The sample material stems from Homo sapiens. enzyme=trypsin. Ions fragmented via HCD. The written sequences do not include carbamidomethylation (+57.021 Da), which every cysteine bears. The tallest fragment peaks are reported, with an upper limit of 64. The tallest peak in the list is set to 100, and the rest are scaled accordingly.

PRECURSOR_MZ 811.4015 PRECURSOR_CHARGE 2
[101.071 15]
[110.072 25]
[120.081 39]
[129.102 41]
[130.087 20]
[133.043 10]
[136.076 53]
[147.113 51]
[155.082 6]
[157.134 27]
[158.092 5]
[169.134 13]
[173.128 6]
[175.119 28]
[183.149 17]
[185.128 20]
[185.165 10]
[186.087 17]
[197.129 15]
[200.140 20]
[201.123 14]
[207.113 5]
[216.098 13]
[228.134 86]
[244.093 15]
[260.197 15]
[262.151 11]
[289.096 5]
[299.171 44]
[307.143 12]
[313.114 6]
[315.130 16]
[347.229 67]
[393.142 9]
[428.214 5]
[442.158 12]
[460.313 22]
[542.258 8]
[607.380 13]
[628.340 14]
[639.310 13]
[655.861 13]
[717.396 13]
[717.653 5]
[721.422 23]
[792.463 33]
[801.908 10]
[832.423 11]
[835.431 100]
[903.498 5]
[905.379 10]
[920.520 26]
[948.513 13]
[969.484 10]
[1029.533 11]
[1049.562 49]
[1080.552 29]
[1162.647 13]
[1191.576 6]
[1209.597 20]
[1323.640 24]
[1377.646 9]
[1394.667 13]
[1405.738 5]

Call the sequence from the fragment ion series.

The neutral mass calculated from the precursor m/z 811.4015 and charge 2+ is 1620.788 Da.

y series, C-terminal end first, starting from the mass of water plus a proton (19.018):
y1 147.113: +128.095 = K
y2 260.197: +113.084 = L/I
y3 347.229: +87.032 = S
y4 460.313: +113.084 = L/I
y5 607.380: +147.067 = F
y6 721.422: +114.042 = N
y7 792.463: +71.041 = A
y8 920.520: +128.057 = Q
y9 1080.552: +160.032 = C(+57.02)
y10 1209.597: +129.045 = E
y11 1323.640: +114.043 = N
y12 1394.667: +71.027 = A
MH+ - last y ion: 227.13 = possibly A + R, or L/I + N, or Q + V (order not shown)

b series from the N-terminal end, starting value H+ (1.007):
b2 228.134: +227.127 = possibly A + R, or L/I + N, or Q + V (order not shown)
b3 299.171: +71.037 = A
b5 542.258: +243.087 = possibly D + Q, or E + N, or G + W (order not shown)

From these steps alone: {227.127}ANECQANFLSLK. Read L as L or I.

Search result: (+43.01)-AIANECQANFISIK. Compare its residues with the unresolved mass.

(+43.01)-AI accounts for the 227.127 gap (calc. 227.127).
The peptide's calculated mass is 1620.793 Da.

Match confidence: confident, 99%
Fragment annotation:
y1 147.113
y2 260.197
y3 347.229
y4 460.313
y5 607.380
y6 721.422
y7 792.463
y8 920.520
y9 1080.552
y10 1209.597
y11 1323.640
y12 1394.667
b2 228.134
b3 299.171
b5 542.258
y1-18 129.102
y1-17 130.087
y8-17 903.498
y10-18 1191.576
y12-17 1377.646
a2 200.140
IA-28 internal 157.134
AN-28 internal 158.092
IS-28 internal 173.128
IA internal 185.128
AN internal 186.087
IS internal 201.123
NE-28 internal 216.098
NE internal 244.093
CQ internal 289.096
ANE internal 315.130
IANE internal 428.214
imm Q 101.071
imm F 120.081
imm C(cam) 133.043